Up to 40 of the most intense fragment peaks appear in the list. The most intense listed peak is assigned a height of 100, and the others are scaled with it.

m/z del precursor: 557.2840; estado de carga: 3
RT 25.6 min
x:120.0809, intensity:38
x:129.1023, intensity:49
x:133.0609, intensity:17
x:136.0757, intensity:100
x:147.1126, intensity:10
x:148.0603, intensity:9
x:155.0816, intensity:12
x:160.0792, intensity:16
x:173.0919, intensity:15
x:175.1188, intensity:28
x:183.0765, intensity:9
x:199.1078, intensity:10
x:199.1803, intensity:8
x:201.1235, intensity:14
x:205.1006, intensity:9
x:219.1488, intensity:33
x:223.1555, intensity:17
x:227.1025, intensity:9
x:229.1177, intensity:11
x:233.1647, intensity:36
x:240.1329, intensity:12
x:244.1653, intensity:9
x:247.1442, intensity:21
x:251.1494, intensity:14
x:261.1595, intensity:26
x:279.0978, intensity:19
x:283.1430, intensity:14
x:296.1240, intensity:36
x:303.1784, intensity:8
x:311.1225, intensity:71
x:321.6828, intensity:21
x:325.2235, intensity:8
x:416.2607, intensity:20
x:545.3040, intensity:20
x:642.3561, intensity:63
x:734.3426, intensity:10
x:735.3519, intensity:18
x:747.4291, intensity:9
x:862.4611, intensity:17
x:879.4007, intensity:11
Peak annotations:
173.0919 a2
175.1188 y1
183.0765 b2-H2O
303.1784 y2
321.6828 y5++
416.2607 y3
545.3040 y4
642.3561 y5
Call: EAVEKLDNEPEIQR
Certainty: 0.90
PTMs: none; Molecular formula: C70H116N20O27; Share of listed intensity explained: 21%; Bonds covered: 5 of 13; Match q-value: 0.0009; Order not shown by the fragments: E1-E9

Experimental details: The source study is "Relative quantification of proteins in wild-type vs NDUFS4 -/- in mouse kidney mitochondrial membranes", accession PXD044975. The sample under study is from Mus musculus. The sample: material: kidney mitochondrial membranes; genotype: wild type; health: healthy; time: age 4-5 weeks. The peptides come from proteins digested with trypsin. The measurements used Q Exactive HF as the mass spectrometer and HCD for fragmentation.